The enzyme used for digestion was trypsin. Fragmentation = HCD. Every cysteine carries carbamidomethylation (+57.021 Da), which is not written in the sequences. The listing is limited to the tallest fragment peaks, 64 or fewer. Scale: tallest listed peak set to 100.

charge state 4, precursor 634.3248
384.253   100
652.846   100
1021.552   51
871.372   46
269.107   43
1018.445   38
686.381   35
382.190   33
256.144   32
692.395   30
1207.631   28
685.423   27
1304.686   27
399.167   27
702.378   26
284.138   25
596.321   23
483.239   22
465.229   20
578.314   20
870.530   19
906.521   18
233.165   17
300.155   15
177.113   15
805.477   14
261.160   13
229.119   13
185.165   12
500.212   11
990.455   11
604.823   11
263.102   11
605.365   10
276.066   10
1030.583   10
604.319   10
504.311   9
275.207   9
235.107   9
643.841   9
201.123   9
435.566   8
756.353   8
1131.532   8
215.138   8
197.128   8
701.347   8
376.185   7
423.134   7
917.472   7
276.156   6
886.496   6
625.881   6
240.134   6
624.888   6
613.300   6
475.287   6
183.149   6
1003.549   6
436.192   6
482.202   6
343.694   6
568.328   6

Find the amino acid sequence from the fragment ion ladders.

Precursor m/z 634.3248 at 4+ works out to 2533.270 Da neutral mass.

Reading the y ions from the C-terminus, with water plus a proton (19.018) as the start:
y2 275.207: +256.189 = possibly K + K
y4 504.311: +229.104 = perhaps Q + T (order unknown)
y5 605.365: +101.054 = T
y6 692.395: +87.030 = S
y7 805.477: +113.082 = L/I
y8 906.521: +101.044 = T
y9 1021.552: +115.031 = D
y10 1207.631: +186.079 = W
y11 1304.686: +97.055 = P
Step from the last y ion to MH+: 1229.59 = a stretch of undetermined residues

In the b series, reading runs from the N-terminus and begins at a proton (1.007):
b2 269.107: +268.100 = perhaps H + M (order unknown)
b3 382.190: +113.083 = L/I
b4 483.239: +101.049 = T
b5 596.321: +113.082 = L/I
b6 756.353: +160.032 = C(+57.02)
b7 871.372: +115.019 = D
b8 1018.445: +147.073 = F
b9 1131.532: +113.087 = L/I

Across the two ladders, b 1131.532 to the complement of y 1304.686: 99.07 = V

Sequence with mass gaps: [268.100 Da]LTLCDFLVPWDTLST[229.104 Da][256.189 Da]. Each L may be isoleucine.

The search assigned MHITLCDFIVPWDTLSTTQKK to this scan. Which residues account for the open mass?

268.100 = MH (calculated 268.099)
229.104 = TQ (calculated 229.106)
256.189 = KK (calculated 256.190)
Total: 2533.271 Da calculated, 2533.270 Da from the precursor.

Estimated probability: 99%
What each peak is: {"197.13": "internal VP", "201.12": "internal LS", "215.14": "internal IT", "233.17": "internal FI-CO", "235.11": "internal DF-CO", "256.14": "internal PW-CO", "261.16": "internal FI", "263.10": "internal DF", "269.11": "b2", "275.21": "y2", "276.07": "internal CD", "284.14": "internal PW", "376.19": "internal DFI", "382.19": "b3", "399.17": "internal PWD", "423.13": "internal CDF", "435.57": "y11(3+)", "436.19": "b7(2+)", "465.23": "b4-H2O", "483.24": "b4", "500.21": "internal PWDT", "504.31": "y4", "568.33": "a5", "578.31": "b5-H2O", "596.32": "b5", "604.32": "y10(2+)", "604.82": "y10(2+) 13C", "605.37": "y5", "613.30": "internal PWDTL", "643.84": "y11-H2O(2+)", "652.85": "y11(2+)", "692.40": "y6", "702.38": "y12(2+)", "756.35": "b6", "805.48": "y7", "871.37": "b7", "906.52": "y8", "990.46": "a8", "1003.55": "y9-H2O", "1018.45": "b8", "1021.55": "y9", "1131.53": "b9", "1207.63": "y10", "1304.69": "y11"}